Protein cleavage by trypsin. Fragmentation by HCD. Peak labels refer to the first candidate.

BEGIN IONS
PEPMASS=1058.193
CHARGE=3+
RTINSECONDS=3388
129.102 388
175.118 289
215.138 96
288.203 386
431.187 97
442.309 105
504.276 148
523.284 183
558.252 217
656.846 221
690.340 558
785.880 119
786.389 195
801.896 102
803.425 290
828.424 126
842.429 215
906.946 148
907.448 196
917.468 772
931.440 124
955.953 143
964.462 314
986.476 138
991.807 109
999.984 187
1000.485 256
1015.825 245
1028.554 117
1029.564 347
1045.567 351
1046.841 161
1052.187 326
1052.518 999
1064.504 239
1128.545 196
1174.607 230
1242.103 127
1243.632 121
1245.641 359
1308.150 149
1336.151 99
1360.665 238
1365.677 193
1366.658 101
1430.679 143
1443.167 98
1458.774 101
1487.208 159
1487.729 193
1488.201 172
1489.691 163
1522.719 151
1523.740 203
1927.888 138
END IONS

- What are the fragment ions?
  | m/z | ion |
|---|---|
| 175.12 | y1+ +R |
| 288.20 | y2+ +I |
| 504.28 | y4+ +SE |
| 690.34 | y6+ +GE |
| 803.43 | y7+ +L |
| 917.47 | y8+ +N |
| 1045.57 | y9+ +K |
| 523.28 | y9++ |
| 1174.61 | y10+ +E |
| 1245.64 | y11+ +A |
| 1360.67 | y12+ +D |
| 1489.69 | y13+ +E |
| 801.90 | y14++ +L |
| 1243.63 | y21++ |
| 1308.15 | y22++ +E |
| 1365.68 | y23++ +D |
| 1487.21 | y25++ +NE |
| 991.81 | y25+++ |
| 1522.72 | y26++ +A |
| 558.25 | b5+ |
| 656.85 | b11++ |
| 785.88 | b13++ +EE |
| 842.43 | b14++ +L |
| 906.95 | b15++ +E |
| 1927.89 | b16+ +D |
| 964.46 | b16++ |
| 999.98 | b17++ +A |
| 1064.50 | b18++ +E |
| 1128.55 | b19++ +K |
| 1242.10 | b21++ +NL |
| 1443.17 | b25++ |
| 786.39 | y7-NH3+ |
| 1028.55 | y9-NH3+ |
| 955.95 | b16-NH3++ |
| 1052.19 | parent-H2O+++ |
| 1052.52 | parent-NH3+++ |
| 907.45 | b15++ iso1 |
| 1000.49 | b17++ iso1 |

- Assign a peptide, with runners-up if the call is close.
  KANEDELKRLDEELEDAEKNLGESEIR
Conf.: confident
Could also be: nothing close